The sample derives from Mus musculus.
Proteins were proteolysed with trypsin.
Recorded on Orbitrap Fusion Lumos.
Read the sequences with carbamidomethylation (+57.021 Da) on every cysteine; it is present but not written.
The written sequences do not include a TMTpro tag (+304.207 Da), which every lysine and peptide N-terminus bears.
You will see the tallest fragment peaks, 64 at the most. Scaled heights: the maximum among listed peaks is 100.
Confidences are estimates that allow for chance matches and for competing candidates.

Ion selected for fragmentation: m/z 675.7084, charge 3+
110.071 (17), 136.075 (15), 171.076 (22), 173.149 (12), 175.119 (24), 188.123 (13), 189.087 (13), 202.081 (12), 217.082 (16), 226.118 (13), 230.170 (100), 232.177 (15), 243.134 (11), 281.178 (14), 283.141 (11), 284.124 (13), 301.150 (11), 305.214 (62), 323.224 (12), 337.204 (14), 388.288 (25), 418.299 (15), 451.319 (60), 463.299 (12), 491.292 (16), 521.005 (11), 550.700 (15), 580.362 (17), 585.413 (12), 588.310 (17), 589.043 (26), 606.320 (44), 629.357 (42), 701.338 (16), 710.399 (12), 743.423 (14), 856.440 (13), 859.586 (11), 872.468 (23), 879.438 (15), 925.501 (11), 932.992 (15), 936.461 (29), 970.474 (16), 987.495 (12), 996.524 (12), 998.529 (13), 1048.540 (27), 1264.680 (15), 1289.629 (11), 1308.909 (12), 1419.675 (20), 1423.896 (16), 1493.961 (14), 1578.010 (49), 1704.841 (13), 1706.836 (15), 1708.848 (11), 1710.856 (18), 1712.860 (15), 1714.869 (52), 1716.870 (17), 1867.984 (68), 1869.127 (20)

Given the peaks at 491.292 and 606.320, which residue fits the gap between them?
Difference 115.028, in line with aspartate (D) (residue mass 115.027).

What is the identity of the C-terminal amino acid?
Lysine, symbol K.

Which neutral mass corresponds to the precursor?
It comes to 2024.103 Da, via (m/z − 1.00728) × 3.

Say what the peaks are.
136.075	immonium Y
305.214	whole tag
451.319	y(1)
463.299	a(1)
491.292	b(1)
580.362	y(2)
588.310	b(2)-H2O
606.320	b(2)
710.399	y(6)^2
743.423	y(3)
872.468	y(4)
970.474	y(5)-NH3
987.495	y(5)
1264.680	b(5)-H2O

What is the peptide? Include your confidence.
- WDKDEYEK | 0.99

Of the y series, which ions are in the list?
y1, y2, y3, y4, y5 and y6.

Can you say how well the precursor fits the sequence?
The error is -0.1 ppm relative to the theoretical m/z of 675.7085.

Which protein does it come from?
Zinc finger matrin-type protein 2 (Zmat2, Q9CPW7), residues 16 to 23.